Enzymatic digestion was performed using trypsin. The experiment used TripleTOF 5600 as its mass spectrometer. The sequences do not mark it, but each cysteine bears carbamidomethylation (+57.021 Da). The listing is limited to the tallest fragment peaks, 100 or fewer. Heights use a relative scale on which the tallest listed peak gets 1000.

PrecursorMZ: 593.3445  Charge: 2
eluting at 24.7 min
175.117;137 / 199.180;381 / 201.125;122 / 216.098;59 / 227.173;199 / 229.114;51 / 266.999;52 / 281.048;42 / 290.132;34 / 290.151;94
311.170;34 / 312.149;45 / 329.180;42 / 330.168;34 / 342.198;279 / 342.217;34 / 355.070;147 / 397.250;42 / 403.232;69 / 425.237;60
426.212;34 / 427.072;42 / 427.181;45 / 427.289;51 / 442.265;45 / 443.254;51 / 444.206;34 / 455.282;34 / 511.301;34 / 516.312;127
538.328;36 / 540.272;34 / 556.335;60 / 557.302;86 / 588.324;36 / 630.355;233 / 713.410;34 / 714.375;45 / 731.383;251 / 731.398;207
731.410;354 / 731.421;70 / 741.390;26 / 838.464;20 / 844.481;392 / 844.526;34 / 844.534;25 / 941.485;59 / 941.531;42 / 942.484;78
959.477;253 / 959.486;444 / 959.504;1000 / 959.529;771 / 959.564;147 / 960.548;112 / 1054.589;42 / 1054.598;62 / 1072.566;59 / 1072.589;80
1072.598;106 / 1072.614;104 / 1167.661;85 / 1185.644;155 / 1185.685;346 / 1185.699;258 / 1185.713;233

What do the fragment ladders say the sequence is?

Taking the precursor at m/z 593.3445 with its charge of 2+, we get a neutral mass of 1184.674 Da.

The y ladder begins at 19.018 (water plus a proton) and is read from the C-terminus:
y1 175.117: +156.099 = R
y2 290.151: +115.034 = D
y3 403.232: +113.081 = L/I
y4 516.312: +113.080 = L/I
y5 630.355: +114.043 = N
y6 731.410: +101.055 = T
y7 844.481: +113.071 = L/I
y8 959.504: +115.023 = D
y9 1072.598: +113.094 = L/I
Remaining mass between the last y ion and MH+: 113.08 = L/I

b-ion ladder, read starting at the N-terminus, from a single proton (1.007):
b2 227.173: +226.166 = a gap consistent with L/I + L/I
b3 342.198: +115.025 = D
b4 455.282: +113.084 = L/I
b5 556.335: +101.053 = T

Sequence matched: ILDLTNLLDR (theoretical mass 1184.676 Da). Telling L from I takes more than these masses.

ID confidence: 99%
What each peak is: {"175.117": "y1", "199.180": "a2", "216.098": "int. TN", "227.173": "b2", "290.151": "y2", "311.170": "int. LTN-H2O", "329.180": "int. LTN", "342.198": "b3", "403.232": "y3", "427.289": "a4", "442.265": "int. LTNL", "444.206": "int. DLTN", "455.282": "b4", "516.312": "y4", "538.328": "b5-H2O", "556.335": "b5", "630.355": "y5", "714.375": "y6-NH3", "731.410": "y6", "844.481": "y7", "942.484": "y8-NH3", "959.504": "y8", "1054.589": "y9-H2O", "1072.598": "y9", "1185.685": "parent"}